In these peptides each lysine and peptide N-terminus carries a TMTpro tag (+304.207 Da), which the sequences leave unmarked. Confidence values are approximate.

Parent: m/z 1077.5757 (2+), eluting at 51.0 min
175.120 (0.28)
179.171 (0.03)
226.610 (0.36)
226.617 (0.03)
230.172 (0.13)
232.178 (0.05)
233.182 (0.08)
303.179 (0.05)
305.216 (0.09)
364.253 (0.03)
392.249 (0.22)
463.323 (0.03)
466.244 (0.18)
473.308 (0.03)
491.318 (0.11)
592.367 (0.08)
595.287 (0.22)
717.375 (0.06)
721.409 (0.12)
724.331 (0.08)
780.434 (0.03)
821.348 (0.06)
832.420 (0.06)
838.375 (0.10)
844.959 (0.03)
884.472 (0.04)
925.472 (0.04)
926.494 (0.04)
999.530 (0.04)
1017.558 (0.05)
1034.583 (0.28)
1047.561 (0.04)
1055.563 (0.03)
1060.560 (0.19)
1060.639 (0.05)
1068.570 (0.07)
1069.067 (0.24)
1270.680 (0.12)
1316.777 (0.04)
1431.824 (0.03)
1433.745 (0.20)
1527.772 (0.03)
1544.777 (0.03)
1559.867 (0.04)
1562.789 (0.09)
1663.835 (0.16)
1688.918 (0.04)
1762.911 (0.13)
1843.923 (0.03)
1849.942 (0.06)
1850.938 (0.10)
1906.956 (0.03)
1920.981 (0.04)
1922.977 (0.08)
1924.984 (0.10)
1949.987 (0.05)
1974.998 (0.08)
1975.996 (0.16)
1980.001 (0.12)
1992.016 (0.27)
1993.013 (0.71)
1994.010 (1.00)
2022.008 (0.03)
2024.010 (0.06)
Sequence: SVTEYKNEEYQR, 0.99
Elemental formula: C82[13C]14H150N20[15N]4O31
Share of listed intensity explained: 41%
Cleavages seen: 11 of 11
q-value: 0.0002
From protein: YTH domain-containing protein 1 (Ythdc1, E9Q5K9)
Measured neutral mass: 2153.137 Da
Order not fixed by the main ion series: none
Peak assignments:
175.120 (0.28) <y(1)+>
179.171 (0.03) <none>
226.610 (0.36) <none>
226.617 (0.03) <none>
230.172 (0.13) <none>
232.178 (0.05) <none>
233.182 (0.08) <none>
303.179 (0.05) <y(2)+>
305.216 (0.09) <cleaved tag>
364.253 (0.03) <a(1)+>
392.249 (0.22) <b(1)+>
463.323 (0.03) <a(2)+>
466.244 (0.18) <y(3)+>
473.308 (0.03) <b(2)-H2O+>
491.318 (0.11) <b(2)+>
592.367 (0.08) <b(3)+>
595.287 (0.22) <y(4)+>
717.375 (0.06) <y(8)++>
721.409 (0.12) <b(4)+>
724.331 (0.08) <y(5)+>
780.434 (0.03) <b(8)++>
821.348 (0.06) <y(6)-NH3+>
832.420 (0.06) <y(10)++>
838.375 (0.10) <y(6)+>
844.959 (0.03) <b(9)++>
884.472 (0.04) <b(5)+>
925.472 (0.04) <none>
926.494 (0.04) <b(10)++>
999.530 (0.04) <none>
1017.558 (0.05) <none>
1034.583 (0.28) <none>
1047.561 (0.04) <none>
1055.563 (0.03) <none>
1060.560 (0.19) <none>
1060.639 (0.05) <none>
1068.570 (0.07) <precursor-H2O++>
1069.067 (0.24) <precursor-NH3++>
1270.680 (0.12) <y(7)+>
1316.777 (0.04) <b(6)+>
1431.824 (0.03) <none>
1433.745 (0.20) <y(8)+>
1527.772 (0.03) <none>
1544.777 (0.03) <y(9)-H2O+>
1559.867 (0.04) <b(8)+>
1562.789 (0.09) <y(9)+>
1663.835 (0.16) <y(10)+>
1688.918 (0.04) <b(9)+>
1762.911 (0.13) <y(11)+>
1843.923 (0.03) <none>
1849.942 (0.06) <none>
1850.938 (0.10) <none>
1906.956 (0.03) <none>
1920.981 (0.04) <none>
1922.977 (0.08) <none>
1924.984 (0.10) <none>
1949.987 (0.05) <none>
1974.998 (0.08) <none>
1975.996 (0.16) <none>
1980.001 (0.12) <none>
1992.016 (0.27) <none>
1993.013 (0.71) <none>
1994.010 (1.00) <none>
2022.008 (0.03) <none>
2024.010 (0.06) <none>

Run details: The sample derives from Mus musculus. Conditions of this sample: run type: fraction series; material: neocortex; fraction: basic pH fraction 64. Proteolysis was carried out with trypsin. Instrument = Orbitrap Exploris 480; fragmentation = HCD.